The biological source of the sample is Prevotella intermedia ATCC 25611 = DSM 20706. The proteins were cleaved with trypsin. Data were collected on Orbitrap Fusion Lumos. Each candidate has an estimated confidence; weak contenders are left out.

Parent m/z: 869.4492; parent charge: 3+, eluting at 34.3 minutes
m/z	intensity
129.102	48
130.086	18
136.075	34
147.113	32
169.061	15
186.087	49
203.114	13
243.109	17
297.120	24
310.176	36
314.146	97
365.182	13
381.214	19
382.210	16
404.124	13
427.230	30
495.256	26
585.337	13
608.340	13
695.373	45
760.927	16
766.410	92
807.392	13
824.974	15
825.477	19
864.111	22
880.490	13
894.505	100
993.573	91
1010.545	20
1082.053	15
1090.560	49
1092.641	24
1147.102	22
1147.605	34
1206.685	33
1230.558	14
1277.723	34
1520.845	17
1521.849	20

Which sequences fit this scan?
ANQLC(+57.02)DQQKGSVANVVKASLNAYK
Certainty: 99%

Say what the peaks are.
129.102 is y1-H2O+, 130.086 is y1-NH3+, 136.075 is immonium Y, 147.113 is y1+, 169.061 is b2-NH3+, 186.087 is b2+, 243.109 is int. NQ, 297.120 is b3-NH3+, 310.176 is y2+, 314.146 is b3+, 381.214 is y3+, 404.124 is int. C(+57.02)DQ, 427.230 is b4+, 495.256 is y4+, 608.340 is y5+, 695.373 is y6+, 760.927 is y15++, 766.410 is y7+, 807.392 is b15++, 824.974 is y16++, 825.477 is y16++ isotope, 880.490 is y17-NH3++, 894.505 is y8+, 993.573 is y9+, 1010.545 is y19++, 1082.053 is y20-NH3++, 1090.560 is y20++, 1092.641 is y10+, 1147.102 is y21++, 1147.605 is y21++ isotope, 1206.685 is y11+, 1230.558 is b11+, 1277.723 is y12+, 1520.845 is y15+, 1521.849 is y15+ isotope